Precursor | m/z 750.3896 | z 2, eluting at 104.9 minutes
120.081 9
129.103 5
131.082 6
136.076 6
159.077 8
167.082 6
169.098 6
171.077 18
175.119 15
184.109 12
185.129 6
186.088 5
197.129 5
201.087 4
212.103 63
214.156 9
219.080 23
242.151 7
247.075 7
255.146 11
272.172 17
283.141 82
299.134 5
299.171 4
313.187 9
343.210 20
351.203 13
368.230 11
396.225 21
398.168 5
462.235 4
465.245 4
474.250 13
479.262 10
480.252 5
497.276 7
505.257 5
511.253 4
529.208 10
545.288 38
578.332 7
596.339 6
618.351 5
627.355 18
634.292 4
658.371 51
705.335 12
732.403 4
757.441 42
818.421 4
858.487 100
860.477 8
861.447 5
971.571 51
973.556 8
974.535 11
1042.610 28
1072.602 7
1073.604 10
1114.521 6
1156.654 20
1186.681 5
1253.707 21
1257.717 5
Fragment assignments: y1+ 175.119; y2+ 272.172; y3+ 343.210; y4+ 474.250; y5+ 545.288; y6+ 658.371; y7+ 757.441; y8+ 858.487; y9+ 971.571; y10+ 1042.610; y11+ 1156.654; y12+ 1253.707; y12++ 627.355; b2+ 247.075; b5+ 529.208; y2-NH3+ 255.146; y12-H2O++ 618.351; a2+ 219.080; internal AP 169.098; internal PN-CO 184.109; internal AL 185.129; internal NA 186.088; internal PN 212.103; internal PNA 283.141; internal NAL 299.171; internal PNAL 396.225; internal PNALT 497.276; internal PNALTV 596.339
Top hit: DMPNALTVIAMAPR (0.99)
Monoisotopic mass: 1498.7636 Da; Precursor error: +0.7 ppm; Matched intensity: 73%; Backbone bonds with an ion: 12 of 13; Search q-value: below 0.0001; Protein: Fructose-1,6-bisphosphatase (Pden_1876, A1B377); Taxon: Paracoccus denitrificans

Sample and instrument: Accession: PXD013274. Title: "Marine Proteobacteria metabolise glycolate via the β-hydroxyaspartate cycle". The biological source of the sample is Paracoccus denitrificans PD1222. Conditions of this sample: strain: PD1222; material: cells; time: mid-exponential phase; extract: SDS lysate, tryptic peptides (SP3). Digestion: trypsin. Spectrometer: Q Exactive.